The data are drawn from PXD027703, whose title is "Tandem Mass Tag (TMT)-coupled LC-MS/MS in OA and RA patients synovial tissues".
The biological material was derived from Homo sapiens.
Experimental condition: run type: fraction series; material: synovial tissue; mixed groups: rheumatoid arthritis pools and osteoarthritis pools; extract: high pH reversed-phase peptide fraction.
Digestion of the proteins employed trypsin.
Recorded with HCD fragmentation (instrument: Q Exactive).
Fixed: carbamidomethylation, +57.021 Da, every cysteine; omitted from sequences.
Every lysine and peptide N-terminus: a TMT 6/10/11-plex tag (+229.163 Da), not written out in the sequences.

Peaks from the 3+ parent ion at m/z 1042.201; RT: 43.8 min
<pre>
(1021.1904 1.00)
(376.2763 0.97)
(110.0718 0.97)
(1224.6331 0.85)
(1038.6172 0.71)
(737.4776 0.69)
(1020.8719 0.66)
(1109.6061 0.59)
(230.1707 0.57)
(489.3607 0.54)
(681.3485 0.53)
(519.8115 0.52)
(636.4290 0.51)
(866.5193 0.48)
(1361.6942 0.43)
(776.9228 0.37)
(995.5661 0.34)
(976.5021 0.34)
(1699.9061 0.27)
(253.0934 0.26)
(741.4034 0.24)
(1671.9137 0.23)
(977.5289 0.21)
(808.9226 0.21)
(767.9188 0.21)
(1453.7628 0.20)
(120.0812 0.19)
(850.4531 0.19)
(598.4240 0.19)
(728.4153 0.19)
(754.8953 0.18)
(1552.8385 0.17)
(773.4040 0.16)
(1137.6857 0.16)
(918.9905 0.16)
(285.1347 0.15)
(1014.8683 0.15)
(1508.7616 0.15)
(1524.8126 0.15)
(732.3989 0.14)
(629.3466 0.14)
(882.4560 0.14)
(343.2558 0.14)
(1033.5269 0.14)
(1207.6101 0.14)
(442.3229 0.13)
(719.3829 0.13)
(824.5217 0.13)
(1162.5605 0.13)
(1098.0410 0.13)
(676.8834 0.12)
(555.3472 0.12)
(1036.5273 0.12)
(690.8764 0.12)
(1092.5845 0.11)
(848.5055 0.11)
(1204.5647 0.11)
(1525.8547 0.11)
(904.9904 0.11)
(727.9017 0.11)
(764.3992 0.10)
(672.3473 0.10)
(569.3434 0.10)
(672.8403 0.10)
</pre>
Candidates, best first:
#1 LVRPEVDVM(ox)CTAFHDNEETFLK	very high
Formula: C132[13C]8H220N32[15N]2O42S2 | Calculated monoisotopic mass: 3123.5775 Da | Cleavages seen: 17 of 21 | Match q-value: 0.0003 | Protein match: Albumin (ALB, P02768) | Organism: Homo sapiens | Neutral mass: 3123.581 Da | Order not fixed by the main ion series: P4-E5, V6-D7, M9-T11
Annotation:
| m/z | ion |
|---|---|
| 110.0718 | Imm-H |
| 120.0812 | Imm-F |
| 230.1707 | intact tag |
| 253.0934 | internal HD |
| 285.1347 | internal FH |
| 343.2558 | b1 |
| 376.2763 | y1 |
| 442.3229 | b2 |
| 489.3607 | y2 |
| 519.8115 | b7^2 |
| 569.3434 | b8^2 |
| 598.4240 | b3 |
| 636.4290 | y3 |
| 672.3473 | y9-H2O^2 |
| 672.8403 | y9-NH3^2 |
| 681.3485 | y9^2 |
| 737.4776 | y4 |
| 764.3992 | b11-H2O^2 |
| 773.4040 | b11^2 |
| 808.9226 | b12^2 |
| 824.5217 | b5 |
| 848.5055 | y5-H2O |
| 866.5193 | y5 |
| 882.4560 | b13^2 |
| 995.5661 | y6 |
| 1020.8719 | prec-CH4SO^3 |
| 1036.5273 | prec-NH3^3 |
| 1038.6172 | b7 |
| 1092.5845 | y7-NH3 |
| 1109.6061 | y7 |
| 1137.6857 | b8 |
| 1207.6101 | y8-NH3 |
| 1224.6331 | y8 |
| 1361.6942 | y9 |
| 1508.7616 | y10 |
| 1552.8385 | b12-CH4SO |
| 1699.9061 | b13-CH4SO |